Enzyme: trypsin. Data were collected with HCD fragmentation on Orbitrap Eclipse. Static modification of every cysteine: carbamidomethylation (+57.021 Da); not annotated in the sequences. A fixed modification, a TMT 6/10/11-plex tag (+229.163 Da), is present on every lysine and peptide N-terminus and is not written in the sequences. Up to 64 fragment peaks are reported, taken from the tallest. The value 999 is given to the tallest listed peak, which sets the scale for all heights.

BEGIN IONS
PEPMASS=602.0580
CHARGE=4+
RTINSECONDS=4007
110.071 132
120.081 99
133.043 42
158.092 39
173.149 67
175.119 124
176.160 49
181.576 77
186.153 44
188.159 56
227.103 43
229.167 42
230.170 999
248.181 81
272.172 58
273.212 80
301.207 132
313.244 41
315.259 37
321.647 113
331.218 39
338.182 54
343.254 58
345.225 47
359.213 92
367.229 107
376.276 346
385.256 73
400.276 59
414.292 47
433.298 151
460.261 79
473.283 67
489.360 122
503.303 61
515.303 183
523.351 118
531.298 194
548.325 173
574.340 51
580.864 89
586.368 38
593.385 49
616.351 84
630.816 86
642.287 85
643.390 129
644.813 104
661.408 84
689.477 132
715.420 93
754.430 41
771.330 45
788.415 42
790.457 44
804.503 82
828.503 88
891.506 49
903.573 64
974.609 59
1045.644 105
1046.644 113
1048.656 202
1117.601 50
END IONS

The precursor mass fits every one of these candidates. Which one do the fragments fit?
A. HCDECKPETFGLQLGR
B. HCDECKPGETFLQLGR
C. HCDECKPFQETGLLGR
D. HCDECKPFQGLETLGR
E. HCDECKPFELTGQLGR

A, HCDECKPETFGLQLGR.

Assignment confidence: 0.99
What each peak is:
110.071 → H immonium
120.081 → F immonium
133.043 → C(cam) immonium
158.092 → y1-NH3
175.119 → y1
230.170 → intact tag
321.647 → b3^2
345.225 → y3
367.229 → b1
473.283 → y4
586.368 → y5
642.287 → b3
643.390 → y6
644.813 → b6^2
771.330 → b4
790.457 → y7
891.506 → y8
1117.601 → y10
Probably mixed in: AVDTVLK, charge 2, m/z 602.39; its peaks: y1 376.276, b2 400.276, y2 489.360, b3 515.303, b4 616.351, y4 689.477, b5 715.420, y5 804.503, b6 828.503, y6 903.573